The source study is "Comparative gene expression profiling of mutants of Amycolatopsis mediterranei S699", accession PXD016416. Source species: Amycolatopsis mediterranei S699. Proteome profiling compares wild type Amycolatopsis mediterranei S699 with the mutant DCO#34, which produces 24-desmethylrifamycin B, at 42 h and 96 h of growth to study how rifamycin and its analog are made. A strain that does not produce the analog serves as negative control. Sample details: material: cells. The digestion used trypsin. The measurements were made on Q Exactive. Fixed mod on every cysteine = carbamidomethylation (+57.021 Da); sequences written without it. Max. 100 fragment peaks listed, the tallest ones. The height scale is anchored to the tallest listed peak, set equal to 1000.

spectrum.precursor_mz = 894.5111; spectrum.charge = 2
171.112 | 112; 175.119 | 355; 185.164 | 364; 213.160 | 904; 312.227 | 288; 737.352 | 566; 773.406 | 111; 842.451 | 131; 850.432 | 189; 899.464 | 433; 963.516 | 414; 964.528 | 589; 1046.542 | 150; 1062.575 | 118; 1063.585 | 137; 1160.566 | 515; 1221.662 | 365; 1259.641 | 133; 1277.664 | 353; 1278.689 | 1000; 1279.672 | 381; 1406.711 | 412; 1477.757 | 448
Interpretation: VLVAQGGTVLLGAADTFR (very likely)
Modified residues: none | Elemental formula: C80H134N22O24 | Error: +7.6 ppm | Explained intensity: 46% | Bond coverage: 8 of 17 | Residues whose order the peaks leave open: V1-L2, A4-Q5, G6-T8, G12-F17
Annotation:
| m/z | ion |
|---|---|
| 175.119 | y1 |
| 737.352 | y7 |
| 850.432 | y8 |
| 963.516 | y9 |
| 1062.575 | y10 |
| 1277.664 | y13 |
| 213.160 | b2 |
| 312.227 | b3 |
| 1259.641 | y13-H2O |
| 185.164 | a2 |
| 171.112 | internal VA |
| 1063.585 | y10 iso1 |